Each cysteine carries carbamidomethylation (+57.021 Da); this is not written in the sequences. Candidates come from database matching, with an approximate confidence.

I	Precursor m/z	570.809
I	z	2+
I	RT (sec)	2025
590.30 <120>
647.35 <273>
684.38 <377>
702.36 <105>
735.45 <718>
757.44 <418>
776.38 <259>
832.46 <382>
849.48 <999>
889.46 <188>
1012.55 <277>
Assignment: GAYNSFQILK (probable)
Formula: C53H81N13O15
Matched intensity: 58%
Bonds covered: 3 of 9
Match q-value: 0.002
Neutral mass: 1139.603 Da
What each peak is: y6 at 735.45; y7 at 849.48; y8 at 1012.55; y7-NH3 at 832.46

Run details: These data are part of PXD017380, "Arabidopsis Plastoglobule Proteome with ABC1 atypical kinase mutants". The sample analysed here came from Arabidopsis thaliana. The sample: strain: Col-0; time: 2.5 weeks growth; medium: soil, 16 hour photoperiod. The digesting enzyme was trypsin. Instrument for these spectra: Q Exactive.